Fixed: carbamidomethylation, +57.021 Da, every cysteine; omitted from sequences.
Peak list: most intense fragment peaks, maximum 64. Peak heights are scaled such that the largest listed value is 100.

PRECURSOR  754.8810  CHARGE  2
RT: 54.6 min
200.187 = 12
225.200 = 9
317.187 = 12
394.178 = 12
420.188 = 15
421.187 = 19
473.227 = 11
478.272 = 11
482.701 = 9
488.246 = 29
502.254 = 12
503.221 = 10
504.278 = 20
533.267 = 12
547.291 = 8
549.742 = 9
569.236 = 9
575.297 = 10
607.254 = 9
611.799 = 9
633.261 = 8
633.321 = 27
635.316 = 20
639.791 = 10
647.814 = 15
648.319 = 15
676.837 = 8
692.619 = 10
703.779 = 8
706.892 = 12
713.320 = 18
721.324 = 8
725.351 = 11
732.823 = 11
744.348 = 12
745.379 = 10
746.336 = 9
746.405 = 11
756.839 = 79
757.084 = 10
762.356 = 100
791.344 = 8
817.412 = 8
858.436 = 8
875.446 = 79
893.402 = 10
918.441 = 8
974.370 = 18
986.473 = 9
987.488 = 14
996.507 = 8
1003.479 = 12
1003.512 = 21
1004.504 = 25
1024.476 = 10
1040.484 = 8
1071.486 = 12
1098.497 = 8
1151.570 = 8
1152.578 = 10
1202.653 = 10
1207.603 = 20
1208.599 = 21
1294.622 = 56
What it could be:
* TISGFQIEETIDR [0.99]
PTMs: none; Monoisotopic mass: 1507.7518 Da; Error: -2.9 ppm; Explained intensity: 46%; Termini: one end was not made by the enzyme; Order taken from the database: T1-I2, G4-F5, T10-R13
Labelled peaks:
504.28,y4
633.32,y5
762.36,y6
875.45,y7
1003.51,y8
502.25,y8++
1207.60,y10
1294.62,y11
647.81,y11++
744.35,y6-H2O
986.47,y8-NH3
488.25,b5-H2O
858.44,b8-H2O
987.49,b9-H2O
420.19,internal-SGFQ
473.23,internal-IEET
648.32,y11++ isotope
1208.60,y10 isotope

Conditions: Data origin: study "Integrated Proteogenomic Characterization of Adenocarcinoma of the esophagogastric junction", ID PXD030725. The sample under study is from Homo sapiens. Experimental condition: material: esophagogastric junction tissue. The protease here was trypsin. Instrument = autoflex.